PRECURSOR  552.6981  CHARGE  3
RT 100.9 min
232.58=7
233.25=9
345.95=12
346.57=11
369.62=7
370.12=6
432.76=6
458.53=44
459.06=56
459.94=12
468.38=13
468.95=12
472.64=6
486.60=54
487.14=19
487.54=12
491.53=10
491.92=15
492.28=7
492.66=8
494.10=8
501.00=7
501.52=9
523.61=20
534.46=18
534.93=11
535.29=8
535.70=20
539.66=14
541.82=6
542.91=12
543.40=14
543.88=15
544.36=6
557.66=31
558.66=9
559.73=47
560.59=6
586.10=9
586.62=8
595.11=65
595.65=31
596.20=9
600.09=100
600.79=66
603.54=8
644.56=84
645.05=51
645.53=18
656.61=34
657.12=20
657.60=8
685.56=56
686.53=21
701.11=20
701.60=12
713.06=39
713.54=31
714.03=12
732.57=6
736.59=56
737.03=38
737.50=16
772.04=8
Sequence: LAAIVAK(+304.21)QVLLGR - 99%
Chemical formula: C69[13C]7H138N21[15N]O18
Precursor mass error: -2.4 ppm
Intensity explained: 49%
Bonds covered: 11 of 12
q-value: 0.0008
Source protein: Large ribosomal subunit protein uL13 (RPL13A, P40429)
Organism: Homo sapiens
Neutral mass: 1655.072 Da
Identified fragments: 458.53: y4 | 468.38: b5 | 486.60: b7++ | 539.66: b6 or y5-H2O | 557.66: y5 | 558.66: y5 isotope | 559.73: y7++ | 595.11: y8++ | 600.09: b9++ | 644.56: y9++ | 656.61: b10++ | 685.56: y6 | 686.53: y6 isotope | 701.11: y10++ | 713.06: b11++ | 736.59: y11++ | 772.04: y12++

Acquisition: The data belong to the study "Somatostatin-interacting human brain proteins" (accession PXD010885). organism=Homo sapiens. Streptavidin bead capture with biotinylated SST baits, acidic elution, TCEP reduction, 4-vinylpyridine alkylation, trypsin digestion, iTRAQ 8-plex labelling, pooled; C18 or high pH fractionation; nanoLC C18 on Orbitrap Fusion, SPS-MS3 (CID MS2, HCD MS3). Sample conditions: material: brain frontal lobe extract; clinical group: non-dementia postmortem; extract: streptavidin affinity capture eluate with biotinylated somatostatin peptide baits; mixed baits: SST28, SST14, SST14Δ7–10 control. The sample was digested using trypsin. Note that the data were acquired on Orbitrap Fusion ETD with CID fragmentation. Fragment m/z values are accurate only to about 0.5.